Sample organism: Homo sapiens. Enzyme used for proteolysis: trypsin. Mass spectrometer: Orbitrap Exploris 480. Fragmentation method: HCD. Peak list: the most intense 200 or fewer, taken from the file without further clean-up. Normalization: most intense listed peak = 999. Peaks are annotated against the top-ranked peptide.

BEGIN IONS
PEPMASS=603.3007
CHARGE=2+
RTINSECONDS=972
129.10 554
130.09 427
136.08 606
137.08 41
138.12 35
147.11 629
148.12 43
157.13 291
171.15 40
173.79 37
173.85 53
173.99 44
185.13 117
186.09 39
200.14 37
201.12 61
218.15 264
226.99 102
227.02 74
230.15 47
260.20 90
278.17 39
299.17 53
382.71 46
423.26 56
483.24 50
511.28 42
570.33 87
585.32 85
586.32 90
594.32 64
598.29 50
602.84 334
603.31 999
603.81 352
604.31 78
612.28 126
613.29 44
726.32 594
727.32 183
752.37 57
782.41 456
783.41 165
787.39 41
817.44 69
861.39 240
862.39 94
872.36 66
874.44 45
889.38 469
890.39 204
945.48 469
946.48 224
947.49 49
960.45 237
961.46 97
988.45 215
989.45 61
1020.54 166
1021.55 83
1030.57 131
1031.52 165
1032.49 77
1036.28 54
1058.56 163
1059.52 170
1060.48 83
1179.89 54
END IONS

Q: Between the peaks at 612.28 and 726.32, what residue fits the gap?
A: The separation is 114.04, consistent with asparagine (N) at residue mass 114.04.

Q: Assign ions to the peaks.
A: 147.11 y1 | 218.15 y2 | 594.32 y5 | 483.24 b3 | 612.28 b4 | 726.32 b5 | 889.38 b6 | 988.45 b7 | 129.10 y1-H2O | 130.09 y1-NH3 | 200.14 y2-H2O | 201.12 y2-NH3 | 872.36 b6-NH3 | 861.39 a6 | 960.45 a7 | 136.08 imm. Y | 137.08 imm. Y isotope | 148.12 y1 isotope | 727.32 b5 isotope | 862.39 a6 isotope | 890.39 b6 isotope | 961.46 a7 isotope | 989.45 b7 isotope

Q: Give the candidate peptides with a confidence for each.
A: RYYENYVAK (0.99)

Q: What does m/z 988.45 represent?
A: At m/z 988.45 the ion is b7, which denotes the first 7 residues (RYYENYV), charge 1+.

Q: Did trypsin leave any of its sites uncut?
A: 1; cleavage was missed after R1.

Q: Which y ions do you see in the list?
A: y1, y2 and y5.